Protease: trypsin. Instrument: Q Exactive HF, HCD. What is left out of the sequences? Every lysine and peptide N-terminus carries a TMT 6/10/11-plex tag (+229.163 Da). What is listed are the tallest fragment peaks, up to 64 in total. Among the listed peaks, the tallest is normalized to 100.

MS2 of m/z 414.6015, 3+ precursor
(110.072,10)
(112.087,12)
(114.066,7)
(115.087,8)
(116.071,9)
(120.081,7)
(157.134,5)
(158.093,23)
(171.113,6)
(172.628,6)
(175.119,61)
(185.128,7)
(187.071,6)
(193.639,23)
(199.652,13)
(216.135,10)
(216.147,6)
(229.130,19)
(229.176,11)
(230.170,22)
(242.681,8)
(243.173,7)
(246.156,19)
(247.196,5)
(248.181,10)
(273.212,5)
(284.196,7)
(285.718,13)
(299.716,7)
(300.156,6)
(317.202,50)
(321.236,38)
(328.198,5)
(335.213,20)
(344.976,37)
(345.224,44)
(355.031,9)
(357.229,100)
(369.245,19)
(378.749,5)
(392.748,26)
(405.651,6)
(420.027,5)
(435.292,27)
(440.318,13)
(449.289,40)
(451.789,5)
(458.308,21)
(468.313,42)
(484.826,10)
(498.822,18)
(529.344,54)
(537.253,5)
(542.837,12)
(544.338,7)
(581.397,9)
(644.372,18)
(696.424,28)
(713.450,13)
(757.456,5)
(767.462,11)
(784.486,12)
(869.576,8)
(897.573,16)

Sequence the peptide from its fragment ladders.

Taking the precursor at m/z 414.6015 with its charge of 3+, we get a neutral mass of 1240.783 Da.

The y series goes from the C-terminus, and its starting value is water plus a proton (19.018):
y1 175.119: +156.101 = R
y2 246.156: +71.037 = A
y3 345.224: +99.068 = V
y4 458.308: +113.084 = L/I
y5 529.344: +71.036 = A
y6 644.372: +115.028 = D
y7 757.456: +113.084 = L/I
Last y -> MH+ (whole peptide): 484.33 = a mass that would fit R + V, after taking off the terminal +229.16

b series, reading in from the N-terminus, initial value a proton (1.007):
b 713.450: +712.443 = a stretch of undetermined residues
b 784.486: +71.036 = A
b 897.573: +113.087 = L/I
What is left from the last b ion to MH+ less water: 326.21 = a stretch of undetermined residues

Partial sequence: [gap 484.33]LDALVAR. Mass does not tell L from I, so L stands for either.

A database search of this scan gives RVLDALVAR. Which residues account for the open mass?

484.33 = (+229.16)-RV (calculated 484.332)
Whole peptide: calculated 1240.782 Da, measured 1240.783.

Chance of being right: 99%
Fragment annotation: 112.087 [imm R-NH3]; 157.134 [AL-CO internal]; 158.093 [y1-NH3]; 171.113 [VA internal]; 175.119 [y1]; 185.128 [AL internal]; 187.071 [DA internal]; 193.639 [b1 2+]; 229.130 [y2-NH3]; 230.170 [intact tag]; 243.173 [b2 2+]; 246.156 [y2]; 284.196 [ALV internal]; 299.716 [b3 2+]; 300.156 [LDA internal]; 328.198 [y3-NH3]; 345.224 [y3]; 357.229 [b4 2+]; 392.748 [b5 2+]; 449.289 [b6 2+]; 458.308 [y4]; 468.313 [b2-NH3]; 498.822 [b7 2+]; 529.344 [y5]; 581.397 [b3-NH3]; 644.372 [y6]; 696.424 [b4-NH3]; 713.450 [b4]; 757.456 [y7]; 767.462 [b5-NH3]; 784.486 [b5]; 869.576 [a6]; 897.573 [b6]